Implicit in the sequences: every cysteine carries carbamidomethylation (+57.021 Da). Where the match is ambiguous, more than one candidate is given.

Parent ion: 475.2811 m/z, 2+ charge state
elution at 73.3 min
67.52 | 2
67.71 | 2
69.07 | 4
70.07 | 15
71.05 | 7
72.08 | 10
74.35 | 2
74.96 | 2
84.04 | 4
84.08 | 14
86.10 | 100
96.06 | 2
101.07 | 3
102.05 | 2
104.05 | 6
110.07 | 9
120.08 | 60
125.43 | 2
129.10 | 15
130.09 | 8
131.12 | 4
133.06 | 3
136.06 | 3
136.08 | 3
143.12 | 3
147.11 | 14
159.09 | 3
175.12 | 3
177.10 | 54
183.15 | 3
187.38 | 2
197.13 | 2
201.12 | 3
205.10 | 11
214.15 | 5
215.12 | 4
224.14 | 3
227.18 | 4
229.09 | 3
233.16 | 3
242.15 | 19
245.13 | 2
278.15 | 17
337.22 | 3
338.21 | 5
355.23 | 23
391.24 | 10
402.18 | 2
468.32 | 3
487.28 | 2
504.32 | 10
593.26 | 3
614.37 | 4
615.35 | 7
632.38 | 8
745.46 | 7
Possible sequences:
- LIQFGLMK (prob. 0.60)
- something else (prob. 0.40)
Annotation: 86.10 imm(L/I); 120.08 imm(F); 177.10 int. FG-CO; 355.23 b3; 242.15 int. IQ; 278.15 y2; 129.10 y1-H2O; 147.11 y1; 84.08 imm(K-NH3); 205.10 int. FG; 391.24 y3; 130.09 y1-NH3; 104.05 imm(M); 214.15 int. IQ-CO; 338.21 b3-NH3; 227.18 b2; 84.04 imm(Q-NH3); 101.07 imm(Q); 337.22 b3-H2O; 245.13 int. LM

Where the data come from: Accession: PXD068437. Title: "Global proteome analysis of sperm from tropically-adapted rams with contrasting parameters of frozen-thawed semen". Organism of origin: Ovis aries. Sample details: strain: hair sheep. The digestion used trypsin. Acquired on Q Exactive Plus.